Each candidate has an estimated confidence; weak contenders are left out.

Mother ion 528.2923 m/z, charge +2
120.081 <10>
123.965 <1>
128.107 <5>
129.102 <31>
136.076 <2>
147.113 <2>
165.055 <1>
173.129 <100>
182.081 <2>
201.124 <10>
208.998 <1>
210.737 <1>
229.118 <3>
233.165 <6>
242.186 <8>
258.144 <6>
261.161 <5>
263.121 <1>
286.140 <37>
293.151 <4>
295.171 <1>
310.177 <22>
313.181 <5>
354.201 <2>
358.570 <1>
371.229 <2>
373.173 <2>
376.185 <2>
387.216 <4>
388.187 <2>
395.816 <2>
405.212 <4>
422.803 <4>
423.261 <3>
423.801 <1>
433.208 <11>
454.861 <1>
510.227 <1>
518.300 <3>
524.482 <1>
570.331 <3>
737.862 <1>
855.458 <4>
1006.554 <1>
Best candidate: SIGDIFLKY
Reliability: 99%
Calculated monoisotopic mass: 1054.5699 Da; Precursor mass error: +0.1 ppm; Neutral mass: 1054.570 Da; Order taken from the database: S1-I2
Annotation: imm. F at 120.081, imm. Y at 136.076, a2+ at 173.129, y1+ at 182.081, b2+ at 201.124, internal DI at 229.118, internal IF-CO at 233.165, internal LK at 242.186, b3+ at 258.144, internal IF at 261.161, internal IGD at 286.140, y2-NH3+ at 293.151, y2+ at 310.177, b4+ at 373.173, internal DIF at 376.185, y3+ at 423.261, internal GDIF at 433.208, y4+ at 570.331, y7+ at 855.458

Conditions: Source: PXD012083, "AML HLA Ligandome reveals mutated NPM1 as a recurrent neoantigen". Source organism: Homo sapiens. Experimental condition: material: peripheral blood mononuclear cells; clinical group: acute myeloid leukemia; extract: HLA-bound peptides (immunoprecipitation). There was no protease digestion in this experiment. Fragmentation: HCD.